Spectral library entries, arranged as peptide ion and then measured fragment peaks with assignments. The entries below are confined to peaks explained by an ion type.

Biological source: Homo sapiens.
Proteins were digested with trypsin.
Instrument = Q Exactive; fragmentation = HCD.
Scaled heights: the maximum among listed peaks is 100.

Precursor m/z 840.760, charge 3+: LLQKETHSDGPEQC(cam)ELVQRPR
"101.071","18" = Q immonium
"175.119","3" = y1
"199.180","27" = a2
"227.175","14" = b2
"242.150","4" = int LQ
"257.161","8" = int QK
"272.172","9" = y2
"355.233","14" = b3
"384.745","6" = y6²⁺
"386.203","3" = int QKE
"483.329","4" = b4
"539.302","4" = y4-NH3
"593.311","7" = y9²⁺
"594.360","5" = b5-H2O
"612.371","13" = b5
"706.359","2" = y11²⁺
"713.418","5" = b6
"722.682","21" = y18³⁺
"726.355","3" = y12-NH3²⁺
"734.868","100" = y12²⁺
"765.368","14" = y19³⁺
"765.702","22" = y19³⁺ 13C
"803.061","16" = y20³⁺
"803.396","28" = y20³⁺ 13C
"822.481","3" = a7
"834.754","15" = parent-H2O³⁺
"835.085","33" = parent-NH3³⁺
"835.895","30" = y14²⁺
"850.480","6" = b7
"895.915","3" = y15-NH3²⁺
"904.427","31" = y15²⁺
"946.447","5" = y16-NH3²⁺
"954.951","50" = y16²⁺
"1010.464","10" = y17-H2O²⁺
"1019.472","58" = y17²⁺
"1034.522","2" = b9-H2O
"1052.536","20" = b9
"1075.013","8" = y18-NH3²⁺
"1083.520","44" = y18²⁺
"1138.537","6" = y19-H2O²⁺
"1147.549","18" = y19²⁺
"1335.663","3" = b12
"1468.728","8" = y12
Est. probability: 0.99